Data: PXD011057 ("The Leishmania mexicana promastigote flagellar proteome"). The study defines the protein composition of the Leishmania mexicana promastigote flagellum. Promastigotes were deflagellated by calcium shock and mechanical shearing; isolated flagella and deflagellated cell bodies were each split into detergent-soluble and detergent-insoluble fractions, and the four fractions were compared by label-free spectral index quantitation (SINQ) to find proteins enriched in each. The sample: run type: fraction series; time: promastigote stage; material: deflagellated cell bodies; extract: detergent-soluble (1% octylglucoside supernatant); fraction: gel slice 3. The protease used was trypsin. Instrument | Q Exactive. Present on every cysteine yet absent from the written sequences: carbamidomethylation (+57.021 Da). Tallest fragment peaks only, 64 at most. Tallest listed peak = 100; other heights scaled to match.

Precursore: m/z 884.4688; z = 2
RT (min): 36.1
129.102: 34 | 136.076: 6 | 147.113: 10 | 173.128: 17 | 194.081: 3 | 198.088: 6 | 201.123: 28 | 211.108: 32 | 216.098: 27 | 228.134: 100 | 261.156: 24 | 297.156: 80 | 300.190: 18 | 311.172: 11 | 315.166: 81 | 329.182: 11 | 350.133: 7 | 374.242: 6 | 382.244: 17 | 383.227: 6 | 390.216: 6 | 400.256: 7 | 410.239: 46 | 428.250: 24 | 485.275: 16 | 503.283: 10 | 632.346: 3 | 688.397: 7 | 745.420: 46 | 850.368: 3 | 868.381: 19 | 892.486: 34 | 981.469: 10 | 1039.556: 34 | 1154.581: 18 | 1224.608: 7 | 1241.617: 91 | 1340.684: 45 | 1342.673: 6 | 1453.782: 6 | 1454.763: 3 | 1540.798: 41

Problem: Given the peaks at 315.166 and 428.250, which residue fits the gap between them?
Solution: The residue matching the gap of 113.084 is leucine or isoleucine (L/I), residue mass 113.084.

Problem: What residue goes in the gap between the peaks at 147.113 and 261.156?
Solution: Gap 114.043: asparagine (N), residue mass 114.043.

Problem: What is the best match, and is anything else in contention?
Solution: VQSLVSDFFGGKELNK (99%)

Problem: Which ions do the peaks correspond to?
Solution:
129.10,y1-H2O+
147.11,y1+
173.13,int(SL-CO)
198.09,int(QS-H2O)
201.12,int(SL)
211.11,b2-NH3+
216.10,int(QS)
228.13,b2+
261.16,y2+
297.16,b3-H2O+
300.19,int(SLV)
311.17,int(QSL-H2O)
315.17,b3+
329.18,int(QSL)
350.13,int(SDF)
374.24,y3+
390.22,int(FGGK)
400.26,a4+
410.24,b4-H2O+
428.25,b4+
485.28,y4-H2O+
503.28,y4+
688.40,y6+
745.42,y7+
892.49,y8+
1039.56,y9+
1154.58,y10+
1241.62,y11+
1340.68,y12+
1540.80,y14+

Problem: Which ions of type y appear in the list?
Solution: y1, y2, y3, y4, y6, y7, y8, y9, y10, y11, y12 and y14.